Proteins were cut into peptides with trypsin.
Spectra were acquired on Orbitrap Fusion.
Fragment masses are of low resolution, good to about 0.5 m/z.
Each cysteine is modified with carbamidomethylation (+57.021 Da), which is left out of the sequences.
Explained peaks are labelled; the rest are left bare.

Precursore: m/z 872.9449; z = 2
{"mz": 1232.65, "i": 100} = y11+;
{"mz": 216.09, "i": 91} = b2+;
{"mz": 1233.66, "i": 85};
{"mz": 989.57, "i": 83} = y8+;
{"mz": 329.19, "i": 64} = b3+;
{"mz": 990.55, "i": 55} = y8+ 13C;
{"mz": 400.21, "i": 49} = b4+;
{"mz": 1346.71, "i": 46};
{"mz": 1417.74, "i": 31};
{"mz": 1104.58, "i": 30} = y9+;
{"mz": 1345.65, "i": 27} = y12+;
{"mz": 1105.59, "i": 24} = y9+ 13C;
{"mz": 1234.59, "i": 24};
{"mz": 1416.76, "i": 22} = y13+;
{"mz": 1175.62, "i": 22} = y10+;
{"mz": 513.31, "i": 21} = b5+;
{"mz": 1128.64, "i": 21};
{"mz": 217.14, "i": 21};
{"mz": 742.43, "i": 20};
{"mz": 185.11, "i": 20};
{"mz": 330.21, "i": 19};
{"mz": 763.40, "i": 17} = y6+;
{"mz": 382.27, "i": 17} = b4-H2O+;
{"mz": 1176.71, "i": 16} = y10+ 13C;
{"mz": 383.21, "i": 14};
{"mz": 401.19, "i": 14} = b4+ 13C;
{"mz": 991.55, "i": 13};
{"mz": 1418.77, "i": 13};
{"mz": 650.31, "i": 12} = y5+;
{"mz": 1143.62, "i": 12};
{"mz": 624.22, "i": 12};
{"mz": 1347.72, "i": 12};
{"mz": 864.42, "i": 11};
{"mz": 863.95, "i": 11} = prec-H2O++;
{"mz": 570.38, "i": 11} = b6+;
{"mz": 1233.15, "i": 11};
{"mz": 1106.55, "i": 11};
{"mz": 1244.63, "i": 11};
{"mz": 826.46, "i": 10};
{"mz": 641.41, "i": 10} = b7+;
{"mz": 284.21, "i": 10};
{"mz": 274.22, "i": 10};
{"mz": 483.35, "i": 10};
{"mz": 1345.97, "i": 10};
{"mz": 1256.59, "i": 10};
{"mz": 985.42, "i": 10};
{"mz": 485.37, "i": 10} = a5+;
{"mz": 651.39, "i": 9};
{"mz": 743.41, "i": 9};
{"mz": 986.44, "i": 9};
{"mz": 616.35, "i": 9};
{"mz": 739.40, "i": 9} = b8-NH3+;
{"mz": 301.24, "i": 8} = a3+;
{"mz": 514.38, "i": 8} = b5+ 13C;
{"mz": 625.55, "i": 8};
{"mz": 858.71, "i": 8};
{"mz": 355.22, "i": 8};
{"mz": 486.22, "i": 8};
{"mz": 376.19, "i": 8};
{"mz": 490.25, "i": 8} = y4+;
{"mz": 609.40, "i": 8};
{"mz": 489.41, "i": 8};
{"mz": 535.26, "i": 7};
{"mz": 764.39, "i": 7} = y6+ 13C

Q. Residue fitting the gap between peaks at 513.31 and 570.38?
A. The match is glycine (G): gap 57.07, residue mass 57.02.

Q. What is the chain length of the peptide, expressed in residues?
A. It contains 16 residues.

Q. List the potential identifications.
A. {"TNIALGADPELCEITK": "99%"}

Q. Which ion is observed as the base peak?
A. That peak, m/z 1232.65, is y11+: the last 11 residues (GADPELCEITK), charge 1+.

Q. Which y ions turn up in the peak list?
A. y4, y5, y6, y8, y9, y10, y11, y12 and y13.